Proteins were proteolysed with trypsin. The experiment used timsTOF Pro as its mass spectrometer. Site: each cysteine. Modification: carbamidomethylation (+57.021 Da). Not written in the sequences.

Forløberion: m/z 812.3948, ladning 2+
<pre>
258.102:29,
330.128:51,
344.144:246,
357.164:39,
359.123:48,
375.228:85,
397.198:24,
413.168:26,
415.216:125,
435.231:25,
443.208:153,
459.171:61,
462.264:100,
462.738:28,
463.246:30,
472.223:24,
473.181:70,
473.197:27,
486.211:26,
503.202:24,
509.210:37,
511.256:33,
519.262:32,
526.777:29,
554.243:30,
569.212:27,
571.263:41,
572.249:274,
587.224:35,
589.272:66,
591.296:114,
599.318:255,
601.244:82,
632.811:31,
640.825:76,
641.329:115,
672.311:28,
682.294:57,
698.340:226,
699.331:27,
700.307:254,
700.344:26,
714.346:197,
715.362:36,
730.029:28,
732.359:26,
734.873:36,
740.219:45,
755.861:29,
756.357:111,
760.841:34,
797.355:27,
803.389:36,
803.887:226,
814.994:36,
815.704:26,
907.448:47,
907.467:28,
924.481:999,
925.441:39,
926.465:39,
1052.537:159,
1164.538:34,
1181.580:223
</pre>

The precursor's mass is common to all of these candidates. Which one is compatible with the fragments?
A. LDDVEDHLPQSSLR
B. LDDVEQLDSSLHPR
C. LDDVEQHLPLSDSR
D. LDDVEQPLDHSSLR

D, peptide LDDVEQPLDHSSLR. How many b and y ions does each candidate match? 12 for A, 12 for B, 12 for C and 17 for D.

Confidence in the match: 99%
Ion assignments:
| m/z | ion |
|---|---|
| 330.128 | int. DDV |
| 344.144 | b(3) |
| 375.228 | y(3) |
| 415.216 | a(4) |
| 443.208 | b(4) |
| 459.171 | int. DDVE |
| 462.264 | y(4) |
| 462.738 | y(8)²⁺ |
| 526.777 | y(9)²⁺ |
| 554.243 | b(5)-H2O |
| 572.249 | b(5) |
| 591.296 | y(10)²⁺ |
| 599.318 | y(5) |
| 640.825 | y(11)²⁺ |
| 641.329 | y(11)²⁺+i |
| 672.311 | a(6) |
| 682.294 | b(6)-H2O |
| 698.340 | y(12)²⁺ |
| 700.307 | b(6) |
| 714.346 | y(6) |
| 755.861 | y(13)²⁺ |
| 797.355 | b(7) |
| 803.389 | p-H2O²⁺ |
| 803.887 | p-NH3²⁺ |
| 907.467 | y(8)-NH3 |
| 924.481 | y(8) |
| 1052.537 | y(9) |
| 1164.538 | y(10)-NH3 |
| 1181.580 | y(10) |